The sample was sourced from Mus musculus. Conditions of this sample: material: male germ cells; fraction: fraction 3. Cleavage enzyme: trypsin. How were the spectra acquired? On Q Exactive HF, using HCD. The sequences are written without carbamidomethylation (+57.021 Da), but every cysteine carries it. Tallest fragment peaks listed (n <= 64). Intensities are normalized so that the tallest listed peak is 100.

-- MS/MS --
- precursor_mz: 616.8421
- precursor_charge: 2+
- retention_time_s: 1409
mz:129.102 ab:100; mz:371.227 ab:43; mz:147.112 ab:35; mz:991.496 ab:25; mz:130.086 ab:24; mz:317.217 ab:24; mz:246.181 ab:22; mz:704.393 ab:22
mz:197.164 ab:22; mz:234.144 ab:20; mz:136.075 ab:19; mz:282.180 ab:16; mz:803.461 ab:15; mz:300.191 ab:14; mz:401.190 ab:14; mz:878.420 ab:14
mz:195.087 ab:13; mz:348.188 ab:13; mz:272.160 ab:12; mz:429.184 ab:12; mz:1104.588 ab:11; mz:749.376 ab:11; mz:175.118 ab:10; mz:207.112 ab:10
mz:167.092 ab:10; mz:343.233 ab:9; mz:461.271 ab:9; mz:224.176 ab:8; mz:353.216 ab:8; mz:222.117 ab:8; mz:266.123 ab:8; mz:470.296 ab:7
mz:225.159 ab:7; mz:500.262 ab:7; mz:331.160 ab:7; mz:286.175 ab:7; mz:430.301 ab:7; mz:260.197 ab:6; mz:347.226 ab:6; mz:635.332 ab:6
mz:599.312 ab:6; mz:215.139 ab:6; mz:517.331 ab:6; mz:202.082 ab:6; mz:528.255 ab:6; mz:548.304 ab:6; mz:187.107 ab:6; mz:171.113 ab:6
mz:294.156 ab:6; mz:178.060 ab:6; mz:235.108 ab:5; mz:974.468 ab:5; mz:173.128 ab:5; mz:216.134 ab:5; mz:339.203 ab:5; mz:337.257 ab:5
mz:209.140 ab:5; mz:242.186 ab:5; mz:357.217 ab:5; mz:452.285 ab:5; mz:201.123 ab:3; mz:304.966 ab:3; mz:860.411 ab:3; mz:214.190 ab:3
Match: KLLENSSLNSK (confidence 99%)
Modifications: none | Bond coverage: 10 of 10 | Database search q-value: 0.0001 | Protein: Ubiquitin carboxyl-terminal hydrolase 3 (Usp3, Q91W36) | Location: 135-145 | Residues whose order the peaks leave open: none
Explained peaks: 129.102: y1-H2O | 130.086: y1-NH3 | 147.112: y1 | 214.190: a2 | 216.134: y2-H2O | 224.176: b2-H2O | 225.159: b2-NH3 | 234.144: y2 | 242.186: b2 | 331.160: y3-NH3 | 337.257: b3-H2O | 348.188: y3 | 461.271: y4 | 548.304: y5 | 635.332: y6 | 749.376: y7 | 860.411: y8-H2O | 878.420: y8 | 974.468: y9-NH3 | 991.496: y9 | 1104.588: y10
Another precursor seems to contribute: YAGHVGSVNSIK (2+, m/z 616.32): 235.108: b2 | 260.197: y2 | 347.226: y3 | 528.255: b5 | 704.393: y7 | 803.461: y8